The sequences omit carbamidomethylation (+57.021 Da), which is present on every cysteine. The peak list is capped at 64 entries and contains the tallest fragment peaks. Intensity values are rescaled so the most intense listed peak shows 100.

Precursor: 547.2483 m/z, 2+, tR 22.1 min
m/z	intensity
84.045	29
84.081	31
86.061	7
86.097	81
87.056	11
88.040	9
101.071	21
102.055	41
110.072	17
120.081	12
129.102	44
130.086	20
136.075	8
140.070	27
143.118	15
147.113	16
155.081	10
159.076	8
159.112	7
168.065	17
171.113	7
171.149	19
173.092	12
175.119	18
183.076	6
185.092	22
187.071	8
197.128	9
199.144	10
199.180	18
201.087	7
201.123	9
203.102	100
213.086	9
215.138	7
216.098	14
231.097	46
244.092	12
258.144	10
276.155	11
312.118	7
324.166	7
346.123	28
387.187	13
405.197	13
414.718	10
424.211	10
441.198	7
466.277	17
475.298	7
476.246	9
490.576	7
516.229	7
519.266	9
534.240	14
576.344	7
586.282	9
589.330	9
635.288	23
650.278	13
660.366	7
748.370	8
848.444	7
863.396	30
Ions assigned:
y1 147.113
y2 276.155
y3 405.197
y7 863.396
b2 231.097
y1-H2O 129.102
y1-NH3 130.086
y2-H2O 258.144
y3-H2O 387.187
b2-H2O 213.086
a2 203.102
int SEE 346.123
Imm-E-H2O 84.045
Imm-K-NH3 84.081
Imm-L/I 86.097
Imm-E 102.055
Leading candidate: TEEELSEEK (firm, 98%)
Error: -0.2 ppm | Intensity explained: 49% | Bond coverage: 4 of 8 | Protein's organism: Sparus aurata | Order taken from the database: T1-E2, E3-S6
Another precursor seems to contribute: NESTAIETAR [z=2] - y1 175.119, b2 244.092, y4 476.246, y5 589.330, y6 660.366, y8 848.444

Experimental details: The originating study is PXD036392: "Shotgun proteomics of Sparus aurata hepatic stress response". The sample derives from Sparus aurata. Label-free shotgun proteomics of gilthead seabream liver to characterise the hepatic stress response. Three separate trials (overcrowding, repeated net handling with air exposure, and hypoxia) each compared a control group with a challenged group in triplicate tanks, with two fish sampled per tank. Sample details: material: liver; trial: overcrowding; time: 54 days. The proteins underwent trypsin digestion. Instrument of acquisition: Q Exactive.